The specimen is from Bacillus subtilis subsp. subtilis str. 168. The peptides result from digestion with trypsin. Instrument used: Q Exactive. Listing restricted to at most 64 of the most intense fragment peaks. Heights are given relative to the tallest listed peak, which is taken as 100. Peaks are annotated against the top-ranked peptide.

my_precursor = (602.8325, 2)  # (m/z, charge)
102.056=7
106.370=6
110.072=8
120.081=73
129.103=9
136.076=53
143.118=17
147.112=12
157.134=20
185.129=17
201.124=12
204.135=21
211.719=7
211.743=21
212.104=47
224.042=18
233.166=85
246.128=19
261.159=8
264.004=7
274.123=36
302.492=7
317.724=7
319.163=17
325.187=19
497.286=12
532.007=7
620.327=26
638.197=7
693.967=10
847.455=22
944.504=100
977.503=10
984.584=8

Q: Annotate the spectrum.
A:
120.081	imm(F)
129.103	y1-18
147.112	y1
201.124	internal TV
204.135	y2
212.104	internal PN
233.166	a2
261.159	b2
319.163	y3
325.187	internal IPN
620.327	y6
847.455	y8
944.504	y9

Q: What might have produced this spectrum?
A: FIPNITTVN[Deamidated]GK
Estimated probability: 99%

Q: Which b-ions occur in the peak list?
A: b2.